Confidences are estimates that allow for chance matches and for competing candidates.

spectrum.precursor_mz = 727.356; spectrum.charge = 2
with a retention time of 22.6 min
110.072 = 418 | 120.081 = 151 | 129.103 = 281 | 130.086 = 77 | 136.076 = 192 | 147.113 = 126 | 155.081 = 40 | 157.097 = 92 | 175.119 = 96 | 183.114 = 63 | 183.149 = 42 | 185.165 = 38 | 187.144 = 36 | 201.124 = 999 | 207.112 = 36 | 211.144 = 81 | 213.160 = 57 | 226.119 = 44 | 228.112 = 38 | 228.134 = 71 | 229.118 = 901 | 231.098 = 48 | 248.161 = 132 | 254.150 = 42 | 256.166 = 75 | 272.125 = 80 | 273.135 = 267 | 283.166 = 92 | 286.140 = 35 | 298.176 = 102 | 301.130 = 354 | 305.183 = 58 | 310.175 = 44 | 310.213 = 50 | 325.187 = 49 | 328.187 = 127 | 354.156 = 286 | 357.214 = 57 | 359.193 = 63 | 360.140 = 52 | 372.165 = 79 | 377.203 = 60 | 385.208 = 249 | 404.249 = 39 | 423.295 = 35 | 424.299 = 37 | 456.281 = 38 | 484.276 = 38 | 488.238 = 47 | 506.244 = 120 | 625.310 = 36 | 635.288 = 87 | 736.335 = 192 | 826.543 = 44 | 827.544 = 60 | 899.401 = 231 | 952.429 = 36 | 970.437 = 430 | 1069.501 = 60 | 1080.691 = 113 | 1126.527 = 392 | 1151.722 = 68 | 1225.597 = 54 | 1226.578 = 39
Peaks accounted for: 129.103 [y1-H2O], 130.086 [y1-NH3], 136.076 [imm Y], 147.113 [y1], 157.097 [VG internal], 185.165 [LV-CO internal], 201.124 [a2], 213.160 [LV internal], 228.134 [GVA internal], 229.118 [b2], 231.098 [TE internal], 248.161 [y2], 256.166 [VGV internal], 310.175 [b3-H2O], 328.187 [b3], 357.214 [a4], 359.193 [y3-H2O], 360.140 [TEE internal], 377.203 [y3], 385.208 [b4], 456.281 [a5], 484.276 [b5], 488.238 [y4-H2O], 506.244 [y4], 635.288 [y5], 736.335 [y6], 899.401 [y7], 952.429 [y8-H2O], 970.437 [y8], 1069.501 [y9], 1126.527 [y10], 1225.597 [y11]
Rank 1: DLVGVAYTEEETK (0.99)
PTMs: none
Elemental formula: C63H100N14O25
Matched intensity: 64%
Bond coverage: 11 of 12
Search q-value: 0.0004
Measured neutral mass: 1452.697 Da
Stretches of unproven order: D1-L2

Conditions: Proteolysis: trypsin. Note that the instrument was Q Exactive.